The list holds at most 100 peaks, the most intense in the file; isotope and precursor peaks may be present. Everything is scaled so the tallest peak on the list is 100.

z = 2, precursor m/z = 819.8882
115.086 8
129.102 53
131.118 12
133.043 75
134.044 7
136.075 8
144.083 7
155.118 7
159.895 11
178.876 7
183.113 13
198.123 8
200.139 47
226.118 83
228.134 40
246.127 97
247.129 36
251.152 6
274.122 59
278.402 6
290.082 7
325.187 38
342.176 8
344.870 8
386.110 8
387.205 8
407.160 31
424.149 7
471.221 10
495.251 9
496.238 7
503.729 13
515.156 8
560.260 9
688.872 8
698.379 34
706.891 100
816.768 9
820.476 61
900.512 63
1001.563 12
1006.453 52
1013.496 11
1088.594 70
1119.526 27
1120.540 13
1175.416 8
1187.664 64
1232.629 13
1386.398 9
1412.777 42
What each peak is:
| m/z | ion |
|---|---|
| 134.044 | y1 |
| 407.160 | y3 |
| 228.134 | b2 |
| 342.176 | b3 |
| 471.221 | b4 |
| 1006.453 | b8 |
| 503.729 | b8^2 |
| 1119.526 | b9 |
| 560.260 | b9^2 |
| 1232.629 | b10 |
| 200.139 | a2 |
| 387.205 | internal LLC[+57.0215] |
| 133.043 | imm C(cam) |
| 136.075 | imm Y |
Top candidate: NLNEKDYELLC[+57.0215]LD (high)
Modified residues: carbamidomethylation on C11
Theoretical neutral mass: 1637.7607 Da
Mass error: +0.7 ppm
Protein match: Serotransferrin (TF, P02787)
Protein positions: 572-584
Species: Homo sapiens
Residues the ladder does not order: N1-L2, K5-E8, C11-L12

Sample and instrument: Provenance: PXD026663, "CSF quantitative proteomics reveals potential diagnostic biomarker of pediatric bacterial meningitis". Organism: Homo sapiens. The proteins were cleaved with trypsin. Note that the instrument was Q Exactive. Fragments with a clear isotope pattern were recalculated as singly charged ions.